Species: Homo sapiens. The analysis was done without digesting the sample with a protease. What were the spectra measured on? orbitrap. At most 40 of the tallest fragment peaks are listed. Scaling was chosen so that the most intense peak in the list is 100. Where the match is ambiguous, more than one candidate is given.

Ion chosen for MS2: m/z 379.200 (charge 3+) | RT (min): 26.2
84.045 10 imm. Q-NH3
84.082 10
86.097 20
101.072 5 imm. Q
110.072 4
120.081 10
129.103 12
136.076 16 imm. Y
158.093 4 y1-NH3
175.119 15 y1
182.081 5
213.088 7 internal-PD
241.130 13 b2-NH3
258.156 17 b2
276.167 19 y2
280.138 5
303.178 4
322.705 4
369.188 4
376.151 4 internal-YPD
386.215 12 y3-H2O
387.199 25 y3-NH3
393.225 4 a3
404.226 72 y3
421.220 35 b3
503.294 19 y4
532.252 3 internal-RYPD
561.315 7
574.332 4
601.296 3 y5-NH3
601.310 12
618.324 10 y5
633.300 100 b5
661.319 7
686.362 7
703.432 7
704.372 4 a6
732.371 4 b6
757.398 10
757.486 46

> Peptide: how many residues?
It contains 9 residues.

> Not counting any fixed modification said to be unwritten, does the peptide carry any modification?
No, nothing to report.

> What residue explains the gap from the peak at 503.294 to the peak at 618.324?
The gap is 115.030, which matches aspartate (D), residue mass 115.027.

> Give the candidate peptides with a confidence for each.
TRYPDVQTR
Confidence: 99%

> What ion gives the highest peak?
Ion b5 is the peak at m/z 633.300: the first 5 residues (TRYPD), charge 1+.